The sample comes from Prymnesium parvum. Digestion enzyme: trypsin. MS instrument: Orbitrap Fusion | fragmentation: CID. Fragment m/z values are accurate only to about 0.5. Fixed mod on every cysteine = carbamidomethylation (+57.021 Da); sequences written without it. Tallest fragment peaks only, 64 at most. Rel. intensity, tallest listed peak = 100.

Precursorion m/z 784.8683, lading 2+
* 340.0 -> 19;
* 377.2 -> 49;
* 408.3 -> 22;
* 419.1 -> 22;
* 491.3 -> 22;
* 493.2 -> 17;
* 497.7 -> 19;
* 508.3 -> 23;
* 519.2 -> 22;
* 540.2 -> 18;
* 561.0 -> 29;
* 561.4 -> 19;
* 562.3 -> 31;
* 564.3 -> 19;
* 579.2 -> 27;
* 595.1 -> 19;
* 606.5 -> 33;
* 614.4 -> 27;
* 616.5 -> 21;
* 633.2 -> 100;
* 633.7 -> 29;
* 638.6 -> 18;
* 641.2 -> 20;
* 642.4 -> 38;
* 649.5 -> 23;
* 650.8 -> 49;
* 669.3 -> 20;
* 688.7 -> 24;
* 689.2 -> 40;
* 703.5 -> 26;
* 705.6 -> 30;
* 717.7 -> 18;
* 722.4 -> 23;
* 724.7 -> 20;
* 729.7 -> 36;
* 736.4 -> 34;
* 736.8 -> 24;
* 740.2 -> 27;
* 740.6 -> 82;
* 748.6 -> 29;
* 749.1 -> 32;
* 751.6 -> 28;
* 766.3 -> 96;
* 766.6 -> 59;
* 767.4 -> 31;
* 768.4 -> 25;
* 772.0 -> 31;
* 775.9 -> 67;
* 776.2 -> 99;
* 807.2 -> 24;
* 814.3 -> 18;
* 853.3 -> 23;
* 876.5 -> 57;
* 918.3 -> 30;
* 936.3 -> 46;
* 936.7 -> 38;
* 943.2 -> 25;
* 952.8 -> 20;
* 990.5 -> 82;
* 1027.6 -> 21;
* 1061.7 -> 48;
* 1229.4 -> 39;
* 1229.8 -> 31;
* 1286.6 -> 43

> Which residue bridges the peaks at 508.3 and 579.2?
Spacing 70.9 -> alanine (A), residue mass 71.0.

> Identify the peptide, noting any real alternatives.
PGQGPAANGADAGQTTR
Confidence: 99%

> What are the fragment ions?
y3 377.2 | y5 562.3 | y6 633.2 | y7 748.6 | y9 876.5 | y10 990.5 | y11 1061.7 | y13 1229.4 | y14 1286.6 | y16(2+) 736.4 | b4 340.0 | b6 508.3 | b7 579.2 | b11 936.3 | b5-18 419.1 | b6-17 491.3 | b7-18 561.4 | b11-18 918.3 | p-18(2+) 776.2

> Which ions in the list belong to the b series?
b4, b6, b7 and b11.